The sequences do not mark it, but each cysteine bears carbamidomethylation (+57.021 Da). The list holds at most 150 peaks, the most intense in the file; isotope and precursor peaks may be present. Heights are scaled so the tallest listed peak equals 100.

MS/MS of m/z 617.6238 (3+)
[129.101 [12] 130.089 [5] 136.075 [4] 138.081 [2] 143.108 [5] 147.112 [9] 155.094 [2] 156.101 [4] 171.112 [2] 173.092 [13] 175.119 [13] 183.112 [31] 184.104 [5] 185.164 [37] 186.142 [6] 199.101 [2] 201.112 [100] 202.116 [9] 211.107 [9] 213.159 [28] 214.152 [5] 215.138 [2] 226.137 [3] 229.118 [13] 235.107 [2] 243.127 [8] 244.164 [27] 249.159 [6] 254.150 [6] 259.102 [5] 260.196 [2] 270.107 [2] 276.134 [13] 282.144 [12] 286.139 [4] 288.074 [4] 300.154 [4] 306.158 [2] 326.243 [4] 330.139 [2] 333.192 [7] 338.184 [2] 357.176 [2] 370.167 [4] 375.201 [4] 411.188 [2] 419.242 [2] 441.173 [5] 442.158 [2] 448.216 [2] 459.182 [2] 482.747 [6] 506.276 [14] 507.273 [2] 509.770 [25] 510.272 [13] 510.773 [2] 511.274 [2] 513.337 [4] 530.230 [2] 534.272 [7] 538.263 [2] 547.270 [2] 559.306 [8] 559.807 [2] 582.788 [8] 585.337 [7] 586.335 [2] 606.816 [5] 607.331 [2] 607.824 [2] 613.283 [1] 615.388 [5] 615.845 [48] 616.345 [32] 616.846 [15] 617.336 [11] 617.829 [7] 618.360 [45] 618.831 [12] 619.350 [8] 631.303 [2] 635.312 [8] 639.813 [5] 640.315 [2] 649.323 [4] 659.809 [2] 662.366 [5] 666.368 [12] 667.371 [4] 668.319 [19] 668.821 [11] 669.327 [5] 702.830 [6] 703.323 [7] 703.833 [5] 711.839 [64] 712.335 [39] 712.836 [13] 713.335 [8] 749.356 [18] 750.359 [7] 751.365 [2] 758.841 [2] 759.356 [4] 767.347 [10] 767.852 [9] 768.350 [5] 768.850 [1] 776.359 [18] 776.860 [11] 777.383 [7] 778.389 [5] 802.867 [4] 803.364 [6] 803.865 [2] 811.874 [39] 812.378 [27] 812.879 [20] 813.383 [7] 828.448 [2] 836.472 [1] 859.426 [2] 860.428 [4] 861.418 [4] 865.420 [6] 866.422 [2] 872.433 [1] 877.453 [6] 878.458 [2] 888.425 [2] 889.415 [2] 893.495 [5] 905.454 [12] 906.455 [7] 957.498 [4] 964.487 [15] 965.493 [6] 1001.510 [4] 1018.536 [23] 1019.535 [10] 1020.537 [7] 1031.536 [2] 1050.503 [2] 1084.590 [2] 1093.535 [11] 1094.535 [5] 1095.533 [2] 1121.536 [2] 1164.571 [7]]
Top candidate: EVAESGNAESKNESLMR
Reliability: very high
Calculated monoisotopic mass: 1849.8476 Da | Precursor error: +1.1 ppm | Intensity explained: 40% | Backbone bonds with an ion: 16 of 16 | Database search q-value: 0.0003 | Measured neutral mass: 1849.850 Da
Fragment assignments: 711.839: y_13++, 811.874: y_15++, 712.335: y_13++ isotope, 812.378: y_15++ isotope, 812.879: y_15++ 2nd isotope, 668.319: y_12++, 749.356: y_6, 776.359: y_14++, 964.487: y_8, 506.276: y_4, 175.119: y_1, 712.836: y_13++ 2nd isotope, 229.118: b_2, 282.144: b_3-H2O, 1093.535: y_9, 776.860: y_14++ isotope, 668.821: y_12++ isotope, 767.347: y_14-H2O++, 211.107: b_2-H2O, 767.852: y_14-H2O++ isotope, 582.788: y_10++, 713.335: y_13++ 3rd isotope, 635.312: y_5, 703.323: y_13-NH3++, 1164.571: y_10, 813.383: y_15++ 3rd isotope, 750.359: y_6 isotope, 482.747: y_8++, 965.493: y_8 isotope, 702.830: y_13-H2O++, 877.453: y_7, 803.364: y_15-NH3++, 639.813: y_11++, 259.102: int. SGN, 768.350: y_14-H2O++ 2nd isotope, 669.327: y_12++ 2nd isotope, 1094.535: y_9 isotope, 861.418: y_16++, 860.428: y_7-NH3, 802.867: y_15-H2O++, 300.154: b_3, 306.158: y_2, 878.458: y_7 isotope, 803.865: y_15-NH3++ isotope, 330.139: int. SGNA, 1095.533: y_9 2nd isotope, 419.242: y_3, 659.809: y_12-NH3++, 640.315: y_11++ isotope, 538.263: y_9-H2O++, 751.365: y_6 2nd isotope, 631.303: y_11-NH3++, 411.188: b_4-H2O, 547.270: y_9++, 768.850: y_14-H2O++ 3rd isotope

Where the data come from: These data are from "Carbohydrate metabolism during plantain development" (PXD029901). The sample was obtained from Musa AAB Group. Sample details: material: fruit pulp; extract: phenol extraction, ammonium acetate precipitation, tryptic digest. The protein sample was treated with trypsin for digestion. Measured on Q Exactive.